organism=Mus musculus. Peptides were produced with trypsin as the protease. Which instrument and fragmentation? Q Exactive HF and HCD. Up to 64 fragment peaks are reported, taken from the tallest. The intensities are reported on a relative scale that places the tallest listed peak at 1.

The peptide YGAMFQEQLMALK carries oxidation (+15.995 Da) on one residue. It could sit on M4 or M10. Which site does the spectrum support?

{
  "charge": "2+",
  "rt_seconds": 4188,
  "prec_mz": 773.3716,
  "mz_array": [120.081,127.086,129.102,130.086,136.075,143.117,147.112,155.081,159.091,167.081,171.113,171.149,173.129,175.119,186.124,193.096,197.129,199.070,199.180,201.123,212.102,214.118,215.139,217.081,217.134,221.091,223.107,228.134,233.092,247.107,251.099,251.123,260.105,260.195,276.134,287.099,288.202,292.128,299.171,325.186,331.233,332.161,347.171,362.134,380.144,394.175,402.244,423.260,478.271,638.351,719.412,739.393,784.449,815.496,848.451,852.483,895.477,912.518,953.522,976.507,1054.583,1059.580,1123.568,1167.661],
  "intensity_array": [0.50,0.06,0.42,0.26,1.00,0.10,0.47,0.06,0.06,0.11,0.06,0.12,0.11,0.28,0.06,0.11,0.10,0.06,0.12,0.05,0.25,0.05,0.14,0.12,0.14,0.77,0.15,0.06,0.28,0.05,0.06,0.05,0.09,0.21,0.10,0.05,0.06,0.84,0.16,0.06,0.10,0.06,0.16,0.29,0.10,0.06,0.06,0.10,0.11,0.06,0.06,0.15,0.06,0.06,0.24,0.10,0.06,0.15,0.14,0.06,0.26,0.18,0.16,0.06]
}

So it is M10: YGAMFQEQLM[Oxidation]ALK. On the basis of y4 at 478.271, y7 at 848.451 and y9 at 1123.568, the site that fits is M10, not M4.

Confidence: very strong
Annotated peaks: y1 +K 147.112; y2 +L 260.195; y3 +A 331.233; y4 +M[Oxidation] 478.271; y6 +QL 719.412; y7 +E 848.451; y8 +Q 976.507; y9 +F 1123.568; b2 +YG 221.091; b3 +A 292.128; y1-H2O 129.102; y1-NH3 130.086; y7-CH4SO 784.449; y8-CH4SO 912.518; y9-CH4SO 1059.580; a2 193.096; int. GAM 260.105; int. FQ 276.134; int. LM[Oxidation]A 332.161; immonium F 120.081; immonium Y 136.075
Looks chimeric with: YSELTTLTSQYIK (2+), giving b3 380.144; y3 423.260; y5 638.351; y6 739.393; y7 852.483; y8 953.522; y10 1167.661